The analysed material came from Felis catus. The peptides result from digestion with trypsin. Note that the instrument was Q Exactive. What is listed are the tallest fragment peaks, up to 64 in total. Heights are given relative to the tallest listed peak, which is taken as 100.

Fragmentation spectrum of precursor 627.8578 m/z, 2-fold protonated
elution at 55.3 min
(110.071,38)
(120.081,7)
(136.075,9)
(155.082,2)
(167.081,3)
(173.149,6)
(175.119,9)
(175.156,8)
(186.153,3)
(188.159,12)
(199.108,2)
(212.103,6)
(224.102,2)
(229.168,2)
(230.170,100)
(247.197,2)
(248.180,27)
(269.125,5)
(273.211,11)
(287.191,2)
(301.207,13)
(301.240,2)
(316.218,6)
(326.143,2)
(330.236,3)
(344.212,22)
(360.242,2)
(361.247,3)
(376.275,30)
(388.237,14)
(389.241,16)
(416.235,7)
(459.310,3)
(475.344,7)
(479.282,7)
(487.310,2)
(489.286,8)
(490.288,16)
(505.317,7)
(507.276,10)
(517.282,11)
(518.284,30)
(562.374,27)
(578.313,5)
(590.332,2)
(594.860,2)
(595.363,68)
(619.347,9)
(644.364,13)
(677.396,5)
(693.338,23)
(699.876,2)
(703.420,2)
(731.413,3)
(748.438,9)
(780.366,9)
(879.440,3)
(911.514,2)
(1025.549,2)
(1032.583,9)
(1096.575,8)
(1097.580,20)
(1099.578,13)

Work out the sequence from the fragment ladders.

In neutral form, the 2+ precursor at m/z 627.8578 has a mass of 1253.701 Da.

y ions: C-terminus first, starting mass water plus a proton (19.018):
y1 376.275: +357.257 = K(+229.16)
y2 475.344: +99.069 = V
y3 562.374: +87.030 = S
y4 677.396: +115.022 = D
y5 748.438: +71.042 = A
From the last y ion to the intact peptide (MH+): 506.27 = maybe N + Y, after taking off the terminal +229.16; order not shown

b-ion ladder, read starting at the N-terminus, from a single proton (1.007):
b1 344.212: +343.205 = N with the terminal +229.16
b2 507.276: +163.064 = Y
b3 578.313: +71.037 = A
b4 693.338: +115.025 = D
b5 780.366: +87.028 = S
b6 879.440: +99.074 = V
(MH+ - H2O) less the final b ion: 357.26 = K(+229.16)

For the matched peptide, [TMT6plex]-NYADSVK[TMT6plex], the calculated mass is 1253.702 Da.

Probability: 0.99
Assignments: {"376.28": "y1", "475.34": "y2", "562.37": "y3", "677.40": "y4", "748.44": "y5", "344.21": "b1", "507.28": "b2", "578.31": "b3", "693.34": "b4", "780.37": "b5", "879.44": "b6", "731.41": "y5-NH3", "316.22": "a1", "479.28": "a2", "619.35": "p-NH3(2+)", "136.08": "immonium Y", "230.17": "cleaved tag"}